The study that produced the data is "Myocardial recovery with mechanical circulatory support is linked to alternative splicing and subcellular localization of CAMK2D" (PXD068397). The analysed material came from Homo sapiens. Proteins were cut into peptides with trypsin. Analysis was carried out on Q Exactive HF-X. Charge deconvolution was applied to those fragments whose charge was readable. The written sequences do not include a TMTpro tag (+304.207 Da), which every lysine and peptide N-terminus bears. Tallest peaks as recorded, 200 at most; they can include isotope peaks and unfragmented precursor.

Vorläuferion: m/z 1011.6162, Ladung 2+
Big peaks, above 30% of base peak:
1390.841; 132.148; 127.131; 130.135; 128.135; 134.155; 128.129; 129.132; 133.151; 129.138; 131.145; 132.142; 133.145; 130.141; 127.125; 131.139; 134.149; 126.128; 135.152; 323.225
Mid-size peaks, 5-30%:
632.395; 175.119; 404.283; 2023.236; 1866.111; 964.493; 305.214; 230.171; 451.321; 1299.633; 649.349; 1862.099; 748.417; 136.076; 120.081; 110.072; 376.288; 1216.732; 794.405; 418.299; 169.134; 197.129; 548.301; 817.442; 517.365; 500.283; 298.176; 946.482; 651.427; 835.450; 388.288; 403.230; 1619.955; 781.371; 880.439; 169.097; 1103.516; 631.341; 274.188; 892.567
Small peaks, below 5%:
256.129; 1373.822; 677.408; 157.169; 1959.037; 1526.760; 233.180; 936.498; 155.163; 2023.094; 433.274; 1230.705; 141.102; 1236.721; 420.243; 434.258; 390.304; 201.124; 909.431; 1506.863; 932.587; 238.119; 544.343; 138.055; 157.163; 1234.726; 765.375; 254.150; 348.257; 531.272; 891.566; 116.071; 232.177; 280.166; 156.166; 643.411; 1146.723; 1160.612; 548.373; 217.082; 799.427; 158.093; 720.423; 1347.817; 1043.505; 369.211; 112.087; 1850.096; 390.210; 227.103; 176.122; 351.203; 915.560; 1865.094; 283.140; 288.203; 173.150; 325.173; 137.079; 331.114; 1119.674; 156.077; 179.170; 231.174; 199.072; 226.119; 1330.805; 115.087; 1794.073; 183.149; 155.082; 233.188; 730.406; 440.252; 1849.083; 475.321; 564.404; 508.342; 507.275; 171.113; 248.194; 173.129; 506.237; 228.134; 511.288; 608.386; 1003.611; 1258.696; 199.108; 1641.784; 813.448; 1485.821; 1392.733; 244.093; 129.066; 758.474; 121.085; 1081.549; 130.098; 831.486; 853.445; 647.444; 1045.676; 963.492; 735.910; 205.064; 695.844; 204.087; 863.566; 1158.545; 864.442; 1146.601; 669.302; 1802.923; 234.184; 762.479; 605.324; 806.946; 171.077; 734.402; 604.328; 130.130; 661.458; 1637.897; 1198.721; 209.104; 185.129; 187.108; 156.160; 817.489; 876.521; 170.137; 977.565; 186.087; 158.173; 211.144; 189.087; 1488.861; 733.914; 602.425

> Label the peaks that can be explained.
{"175.119": "y1", "403.230": "y3", "500.283": "y4", "932.587": "y5", "1045.676": "y6", "1146.723": "y7", "1390.841": "y9", "404.283": "b1", "517.365": "b2", "632.395": "b3", "876.521": "b5", "977.565": "b6", "158.093": "y1-NH3", "915.560": "y5-NH3", "1373.822": "y9-NH3", "376.288": "a1", "647.444": "internal-TIK", "758.474": "internal-KPLD", "891.566": "internal-PFTIK", "112.087": "imm. R-NH3", "120.081": "imm. F", "305.214": "tag ion", "126.128": "tag reporter", "127.125": "tag reporter", "127.131": "tag reporter", "128.129": "tag reporter", "128.135": "tag reporter", "129.132": "tag reporter", "129.138": "tag reporter", "130.130": "tag reporter", "130.135": "tag reporter", "130.141": "tag reporter", "131.139": "tag reporter", "131.145": "tag reporter", "132.142": "tag reporter", "132.148": "tag reporter", "133.145": "tag reporter", "133.151": "tag reporter", "134.149": "tag reporter", "134.155": "tag reporter", "135.152": "tag reporter", "121.085": "imm. F M+1", "176.122": "y1 M+1"}

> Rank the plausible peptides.
VLDPFTIKPLDR
Probability correct: 99%

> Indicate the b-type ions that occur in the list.
b1, b2, b3, b5 and b6.

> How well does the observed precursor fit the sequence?
Error +0.4 ppm vs. calculated m/z 1011.6158.

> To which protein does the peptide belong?
Transketolase (TKT, P29401), residues 531 to 542.

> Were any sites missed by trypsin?
Zero missed sites.